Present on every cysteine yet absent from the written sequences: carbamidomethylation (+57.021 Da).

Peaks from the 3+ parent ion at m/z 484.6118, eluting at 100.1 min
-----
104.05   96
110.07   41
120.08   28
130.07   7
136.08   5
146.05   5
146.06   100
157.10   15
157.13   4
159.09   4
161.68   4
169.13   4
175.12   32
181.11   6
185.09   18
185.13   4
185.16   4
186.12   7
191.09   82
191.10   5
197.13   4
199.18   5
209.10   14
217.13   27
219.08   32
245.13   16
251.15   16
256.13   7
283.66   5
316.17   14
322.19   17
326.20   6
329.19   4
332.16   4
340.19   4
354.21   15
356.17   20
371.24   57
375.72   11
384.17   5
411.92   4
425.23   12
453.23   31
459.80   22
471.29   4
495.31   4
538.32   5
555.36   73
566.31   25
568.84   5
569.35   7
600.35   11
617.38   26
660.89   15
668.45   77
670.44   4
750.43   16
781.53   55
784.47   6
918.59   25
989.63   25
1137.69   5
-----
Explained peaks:
ion	m/z
immonium M	104.05
immonium H	110.07
immonium F	120.08
internal SP-CO	157.10
internal LA-CO	157.13
internal PV-CO	169.13
y1	175.12
internal AH-CO	181.11
internal SP	185.09
internal LA	185.13
y3++	186.12
a2	191.09
internal PV	197.13
internal AH	209.10
internal PF-CO	217.13
b2	219.08
internal PF	245.13
internal HL	251.15
internal PFA	316.17
internal AHL	322.19
internal SPF	332.16
y3-NH3	354.21
internal FAH	356.17
y3	371.24
y11+++	411.92
internal PFAH	453.23
y8++	459.80
y9++	495.31
y5	555.36
internal PFAHL	566.31
y10++	568.84
y11++	617.38
y12++	660.89
y6	668.45
y7	781.53
y8	918.59
y9	989.63
Peptide: MSPFAHLLALPVR, 0.99
Mass error: +1.2 ppm
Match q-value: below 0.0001
Taxon: Paracoccus denitrificans
Stretches of unproven order: A9-L10, P11-V12

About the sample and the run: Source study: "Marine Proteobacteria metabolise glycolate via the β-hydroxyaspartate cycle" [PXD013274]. Sample from Paracoccus denitrificans PD1222. Conditions of this sample: strain: PD1222; material: cells; time: mid-exponential phase; extract: SDS lysate, tryptic peptides (SP3). The sample was digested using trypsin. Instrument for these spectra: Q Exactive.